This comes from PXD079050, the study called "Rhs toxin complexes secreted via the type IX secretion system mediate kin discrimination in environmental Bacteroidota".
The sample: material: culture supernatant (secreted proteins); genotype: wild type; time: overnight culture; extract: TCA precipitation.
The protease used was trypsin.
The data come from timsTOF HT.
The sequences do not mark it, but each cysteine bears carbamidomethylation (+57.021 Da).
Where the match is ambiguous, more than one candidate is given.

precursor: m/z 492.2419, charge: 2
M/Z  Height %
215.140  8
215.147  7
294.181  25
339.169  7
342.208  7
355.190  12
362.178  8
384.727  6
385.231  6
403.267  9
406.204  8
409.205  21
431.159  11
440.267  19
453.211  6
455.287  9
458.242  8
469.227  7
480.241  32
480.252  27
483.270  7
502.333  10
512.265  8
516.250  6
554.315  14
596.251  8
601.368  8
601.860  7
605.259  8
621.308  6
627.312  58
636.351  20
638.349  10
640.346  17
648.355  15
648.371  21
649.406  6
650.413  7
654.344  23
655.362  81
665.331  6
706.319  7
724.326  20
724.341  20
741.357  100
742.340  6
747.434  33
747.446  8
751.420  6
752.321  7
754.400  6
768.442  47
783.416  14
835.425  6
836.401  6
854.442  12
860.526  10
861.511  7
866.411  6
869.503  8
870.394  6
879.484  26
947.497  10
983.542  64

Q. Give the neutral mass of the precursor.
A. That works out to 982.469 Da: (m/z − 1.00728) × 2.

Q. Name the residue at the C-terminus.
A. Lysine [K].

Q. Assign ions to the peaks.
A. 215.140 -> a2; 294.181 -> y2; 339.169 -> b3-H2O; 362.178 -> y6-H2O++; 409.205 -> y3; 480.241 -> y4; 627.312 -> y5; 724.326 -> y6-NH3; 741.357 -> y6; 854.442 -> y7

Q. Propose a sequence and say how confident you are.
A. EINFADFK
Conf.: confident, 99%